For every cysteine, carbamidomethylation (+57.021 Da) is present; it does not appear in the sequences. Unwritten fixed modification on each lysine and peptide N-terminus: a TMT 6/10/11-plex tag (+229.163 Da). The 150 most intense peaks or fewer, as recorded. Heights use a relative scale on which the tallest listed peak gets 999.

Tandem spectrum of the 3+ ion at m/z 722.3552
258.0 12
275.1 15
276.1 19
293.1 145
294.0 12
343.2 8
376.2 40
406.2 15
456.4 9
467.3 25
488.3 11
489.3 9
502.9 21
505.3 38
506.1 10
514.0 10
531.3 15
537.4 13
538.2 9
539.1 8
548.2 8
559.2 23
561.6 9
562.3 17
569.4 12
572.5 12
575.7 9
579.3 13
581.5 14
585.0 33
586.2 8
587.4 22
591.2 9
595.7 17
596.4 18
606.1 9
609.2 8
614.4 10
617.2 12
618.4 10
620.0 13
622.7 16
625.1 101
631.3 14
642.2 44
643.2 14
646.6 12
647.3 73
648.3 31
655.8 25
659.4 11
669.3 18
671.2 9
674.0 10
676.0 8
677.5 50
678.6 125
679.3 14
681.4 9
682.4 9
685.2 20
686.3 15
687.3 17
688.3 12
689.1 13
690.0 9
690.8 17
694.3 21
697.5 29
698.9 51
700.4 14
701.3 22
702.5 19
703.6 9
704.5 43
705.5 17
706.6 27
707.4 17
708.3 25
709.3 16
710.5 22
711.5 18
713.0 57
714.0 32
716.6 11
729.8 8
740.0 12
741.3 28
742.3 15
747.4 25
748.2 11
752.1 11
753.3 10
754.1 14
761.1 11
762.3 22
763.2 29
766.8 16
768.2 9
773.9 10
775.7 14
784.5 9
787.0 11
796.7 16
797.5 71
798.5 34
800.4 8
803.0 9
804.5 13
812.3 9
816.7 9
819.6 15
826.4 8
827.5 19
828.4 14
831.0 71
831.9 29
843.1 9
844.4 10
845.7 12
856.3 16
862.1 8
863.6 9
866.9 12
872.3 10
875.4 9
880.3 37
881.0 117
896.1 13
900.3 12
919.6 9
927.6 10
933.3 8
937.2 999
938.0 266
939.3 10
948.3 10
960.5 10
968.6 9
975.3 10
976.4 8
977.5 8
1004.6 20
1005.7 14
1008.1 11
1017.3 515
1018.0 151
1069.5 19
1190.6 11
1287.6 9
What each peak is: y2 = 293.1; y4 = 505.3; y4 iso1 = 506.1; y5-NH3 = 625.1; y5 = 642.2; y5 iso1 = 643.2; b9++ = 677.5; b10++ = 713.0; y6 = 741.3; y6 iso1 = 742.3; b11++ = 762.3; b12++ = 831.0; b14++ = 937.2; b15++ = 1017.3
Putative peptide: YWPQEAGEYAVHVLCN
Est. probability: 99%
Runners-up: none
Chemical formula: C96[13C]4H142N23[15N]O28S
Precursor error: +8.6 ppm
Share of listed intensity explained: 44%
Backbone bonds with an ion: 6 of 15
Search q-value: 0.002
Order not fixed by the main ion series: Y1-Y9, V13-L14

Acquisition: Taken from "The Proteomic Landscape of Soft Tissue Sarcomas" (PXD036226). The sample was prepared from Homo sapiens. Proteomic profiling of formalin-fixed paraffin-embedded tumour specimens from 321 soft tissue sarcoma patients across 11 histological subtypes, to find molecular subgroups and prognostic signatures. Samples were multiplexed with TMT 11-plex alongside a pooled reference channel and fractionated, so each run holds a mix of patients. Digested with trypsin. Spectra from Orbitrap Fusion Lumos, fragmentation method CID. The fragment scans are low resolution (about ±0.5 m/z).